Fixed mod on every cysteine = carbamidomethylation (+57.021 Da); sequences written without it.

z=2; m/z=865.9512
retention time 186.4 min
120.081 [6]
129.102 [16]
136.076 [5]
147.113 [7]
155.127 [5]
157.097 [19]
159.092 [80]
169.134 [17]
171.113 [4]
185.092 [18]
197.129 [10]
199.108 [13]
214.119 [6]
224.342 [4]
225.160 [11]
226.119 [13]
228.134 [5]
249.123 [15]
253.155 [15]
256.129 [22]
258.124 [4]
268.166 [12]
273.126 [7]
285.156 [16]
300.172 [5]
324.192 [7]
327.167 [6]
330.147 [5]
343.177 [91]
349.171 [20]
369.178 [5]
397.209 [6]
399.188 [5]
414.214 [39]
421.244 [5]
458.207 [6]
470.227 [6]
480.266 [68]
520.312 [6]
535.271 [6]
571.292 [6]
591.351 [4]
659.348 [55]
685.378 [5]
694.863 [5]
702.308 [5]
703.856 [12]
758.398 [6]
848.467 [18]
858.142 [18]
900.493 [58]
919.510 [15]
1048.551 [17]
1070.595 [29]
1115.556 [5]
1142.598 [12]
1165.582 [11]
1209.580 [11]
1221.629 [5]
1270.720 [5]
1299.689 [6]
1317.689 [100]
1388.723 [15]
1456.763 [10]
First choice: [Carbamyl]-IWAPTAEASTELTGLK - very likely, 90%
Chemical formula: C77H123N19O26 | Mass error: -0.5 ppm | Matched intensity: 49% | Bond coverage: 7 of 15 | From protein: DDB1- and CUL4-associated factor 8 (DCAF8, Q5TAQ9) | Position in protein: 504-519 | Organism: Homo sapiens | Observed mass: 1729.888 Da
Ions assigned: 147.113 = y1; 848.467 = y8; 919.510 = y9; 1048.551 = y10; 1317.689 = y13; 659.348 = y13^2+; 1388.723 = y14; 694.863 = y14^2+; 157.097 = b1; 343.177 = b2; 414.214 = b3; 1299.689 = y13-18; 129.102 = a1; 171.113 = int. GL; 199.108 = int. PT; 258.124 = int. WA; 399.188 = int. PTAE; 470.227 = int. PTAEA; 159.092 = W immonium

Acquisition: Source species: Homo sapiens. Experimental condition: material: cells; strain: 143B.TK- and its rho0 derivative (mixed); method: SILAC labelling, Q Exactive; silac mix: rho0 cells versus parental 143B.TK- cells. Protease used: trypsin. Fragmentation method: HCD.